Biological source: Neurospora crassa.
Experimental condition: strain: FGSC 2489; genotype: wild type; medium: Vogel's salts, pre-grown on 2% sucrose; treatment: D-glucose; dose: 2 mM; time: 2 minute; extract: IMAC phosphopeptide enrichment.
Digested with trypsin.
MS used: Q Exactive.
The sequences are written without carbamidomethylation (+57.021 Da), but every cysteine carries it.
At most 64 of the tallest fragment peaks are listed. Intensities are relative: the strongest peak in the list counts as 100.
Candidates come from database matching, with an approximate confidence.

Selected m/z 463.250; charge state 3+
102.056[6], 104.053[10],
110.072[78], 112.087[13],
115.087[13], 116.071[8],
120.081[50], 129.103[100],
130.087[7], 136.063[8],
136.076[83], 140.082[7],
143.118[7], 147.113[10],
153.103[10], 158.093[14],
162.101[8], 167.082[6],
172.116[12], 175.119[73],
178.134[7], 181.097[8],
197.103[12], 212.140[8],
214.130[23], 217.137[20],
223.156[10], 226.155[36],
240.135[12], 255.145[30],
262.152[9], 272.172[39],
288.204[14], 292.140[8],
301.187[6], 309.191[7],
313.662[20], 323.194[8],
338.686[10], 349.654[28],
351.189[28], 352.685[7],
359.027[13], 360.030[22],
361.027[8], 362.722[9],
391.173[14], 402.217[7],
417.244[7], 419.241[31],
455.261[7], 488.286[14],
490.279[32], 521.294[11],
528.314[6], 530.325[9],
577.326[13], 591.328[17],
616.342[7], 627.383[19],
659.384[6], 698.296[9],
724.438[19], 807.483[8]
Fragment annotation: 175.119: y1 +R, 288.204: y2 +L, 417.244: y3 +E, 530.325: y4 +L, 627.383: y5 +P, 724.438: y6 +P, 362.722: y6^2, 158.093: y1-NH3, 807.483: y7-H3PO4, 240.135: b2-H2O, 102.056: a1, 112.087: imm. R-NH3
Call: EKPKT(ph)PPLELR
Probability: 0.99
Could also be: none
Modifications: phosphorylation on T5; Monoisotopic mass: 1386.7272 Da; Intensity explained: 18%; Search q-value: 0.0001; Precursor neutral mass: 1386.728 Da; Residues the ladder does not order: E1-T5